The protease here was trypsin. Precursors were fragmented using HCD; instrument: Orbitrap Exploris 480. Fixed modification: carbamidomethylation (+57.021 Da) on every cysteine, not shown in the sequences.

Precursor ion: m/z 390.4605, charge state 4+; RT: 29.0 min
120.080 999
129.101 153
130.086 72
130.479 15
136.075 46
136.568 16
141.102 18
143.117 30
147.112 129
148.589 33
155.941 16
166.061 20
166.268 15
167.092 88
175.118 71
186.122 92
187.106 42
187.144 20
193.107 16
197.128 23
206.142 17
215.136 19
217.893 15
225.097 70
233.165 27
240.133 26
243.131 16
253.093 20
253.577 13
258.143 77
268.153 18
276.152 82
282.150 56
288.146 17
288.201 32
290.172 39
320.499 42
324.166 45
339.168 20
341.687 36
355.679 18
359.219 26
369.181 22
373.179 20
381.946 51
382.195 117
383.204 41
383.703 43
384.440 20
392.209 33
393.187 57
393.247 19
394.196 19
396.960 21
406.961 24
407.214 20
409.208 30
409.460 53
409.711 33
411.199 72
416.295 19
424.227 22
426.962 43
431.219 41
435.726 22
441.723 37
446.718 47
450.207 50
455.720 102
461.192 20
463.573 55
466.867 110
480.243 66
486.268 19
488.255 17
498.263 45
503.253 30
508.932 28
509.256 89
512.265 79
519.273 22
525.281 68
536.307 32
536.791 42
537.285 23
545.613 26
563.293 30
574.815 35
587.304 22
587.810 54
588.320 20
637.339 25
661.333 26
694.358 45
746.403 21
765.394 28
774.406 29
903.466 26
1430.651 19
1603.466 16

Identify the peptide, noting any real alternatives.
* HSVSVDREIFIEK [99%]

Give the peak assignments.
147.112 y1; 276.152 y2; 536.307 y4; 525.281 y8(2+); 574.815 y9(2+); 225.097 b2; 324.166 b3; 411.199 b4; 455.720 b8(2+); 512.265 b9(2+); 129.101 y1-H2O; 130.086 y1-NH3; 258.143 y2-H2O; 519.273 y4-NH3; 393.187 b4-H2O; 382.195 b7-H2O(2+); 446.718 b8-H2O(2+); 503.253 b9-H2O(2+); 383.204 a4; 187.106 SV internal; 215.136 EI-CO internal; 243.131 EI internal; 120.080 F immonium

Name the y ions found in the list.
y1, y2, y4, y8 and y9.

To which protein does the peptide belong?
Probable glutamine--tRNA ligase (qars-1, O62431), residues 612 to 624.

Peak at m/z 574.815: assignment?
The peak at m/z 574.815 is y9(2+): the last 9 residues (VDREIFIEK), charge 2+.

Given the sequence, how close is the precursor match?
m/z (calc) = 390.4611; error = -1.4 ppm.